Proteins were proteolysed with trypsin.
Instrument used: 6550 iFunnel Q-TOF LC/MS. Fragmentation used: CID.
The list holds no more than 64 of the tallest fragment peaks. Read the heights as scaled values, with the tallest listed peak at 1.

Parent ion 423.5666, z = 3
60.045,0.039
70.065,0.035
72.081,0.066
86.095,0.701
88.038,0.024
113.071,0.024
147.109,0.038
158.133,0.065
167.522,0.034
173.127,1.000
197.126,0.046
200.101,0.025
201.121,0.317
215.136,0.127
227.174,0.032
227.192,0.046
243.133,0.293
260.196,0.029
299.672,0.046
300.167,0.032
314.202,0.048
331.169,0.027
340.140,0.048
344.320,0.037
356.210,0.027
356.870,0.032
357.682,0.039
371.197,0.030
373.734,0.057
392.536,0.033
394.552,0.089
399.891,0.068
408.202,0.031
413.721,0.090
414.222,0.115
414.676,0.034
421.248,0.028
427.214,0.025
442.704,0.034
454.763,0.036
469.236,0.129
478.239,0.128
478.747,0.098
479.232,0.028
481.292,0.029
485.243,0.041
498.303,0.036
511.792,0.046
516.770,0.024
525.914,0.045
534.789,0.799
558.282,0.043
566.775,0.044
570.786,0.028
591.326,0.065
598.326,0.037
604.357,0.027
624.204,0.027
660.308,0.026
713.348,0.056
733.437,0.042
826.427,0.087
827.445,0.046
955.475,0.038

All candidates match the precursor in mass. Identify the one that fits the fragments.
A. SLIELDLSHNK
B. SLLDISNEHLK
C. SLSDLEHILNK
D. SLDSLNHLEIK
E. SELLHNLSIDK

Choice A, SLIELDLSHNK.

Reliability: 0.99
Labelled peaks: a(1) at 60.045, immonium L/I at 86.095, immonium D at 88.038, y(1) at 147.109, a(2) at 173.127, b(2) at 201.121, internal IE-28 at 215.136, internal LI at 227.174, internal IE at 243.133, y(5)^2 at 299.672, b(3) at 314.202, y(10)^3 at 394.552, y(7)^2 at 413.721, y(8)-18^2 at 469.236, y(8)^2 at 478.239, y(4) at 485.243, y(9)^2 at 534.789, y(10)^2 at 591.326, y(5) at 598.326, y(6) at 713.348, y(7) at 826.427, y(8) at 955.475